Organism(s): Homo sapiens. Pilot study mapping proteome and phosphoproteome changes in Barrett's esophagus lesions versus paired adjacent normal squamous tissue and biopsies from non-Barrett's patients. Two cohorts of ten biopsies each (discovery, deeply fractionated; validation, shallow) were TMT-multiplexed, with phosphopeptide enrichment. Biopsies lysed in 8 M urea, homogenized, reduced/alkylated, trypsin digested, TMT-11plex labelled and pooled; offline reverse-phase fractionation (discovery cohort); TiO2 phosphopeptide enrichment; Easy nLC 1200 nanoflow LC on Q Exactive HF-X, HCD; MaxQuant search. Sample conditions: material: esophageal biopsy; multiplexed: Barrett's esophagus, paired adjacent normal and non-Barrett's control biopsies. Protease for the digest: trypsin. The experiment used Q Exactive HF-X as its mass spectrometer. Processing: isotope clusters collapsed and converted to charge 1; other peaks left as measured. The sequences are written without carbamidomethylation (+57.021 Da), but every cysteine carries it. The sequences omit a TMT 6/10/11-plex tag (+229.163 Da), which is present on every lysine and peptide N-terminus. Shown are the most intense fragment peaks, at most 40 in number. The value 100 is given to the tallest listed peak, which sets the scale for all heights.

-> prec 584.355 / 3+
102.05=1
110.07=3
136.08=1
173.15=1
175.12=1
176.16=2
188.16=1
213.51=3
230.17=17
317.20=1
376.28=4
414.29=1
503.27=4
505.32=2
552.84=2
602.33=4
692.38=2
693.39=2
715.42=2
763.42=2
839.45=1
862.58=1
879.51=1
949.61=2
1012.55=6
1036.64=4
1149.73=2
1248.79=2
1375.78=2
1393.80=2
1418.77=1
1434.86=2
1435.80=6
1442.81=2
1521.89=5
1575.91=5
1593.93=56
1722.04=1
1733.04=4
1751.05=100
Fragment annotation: 376.28 (y1); 505.32 (y2); 862.58 (y3); 949.61 (y4); 1036.64 (y5); 1149.73 (y6); 1248.79 (y7); 1434.86 (y9); 317.20 (b1); 503.27 (b3); 602.33 (b4); 715.42 (b5); 1375.78 (b9); 1751.05 (p); 102.05 (Imm-E); 230.17 (whole tag)
Assignment: SGEVISSKEK (very likely, 90%)
Chemical formula: C68[13C]12H138N15[15N]3O24
Bonds covered: 8 of 9
From protein: Neurobeachin-like protein 2 (NBEAL2, Q6ZNJ1)
Taxon: Homo sapiens
Precursor neutral mass: 1750.043 Da
Order not fixed by the main ion series: G2-E3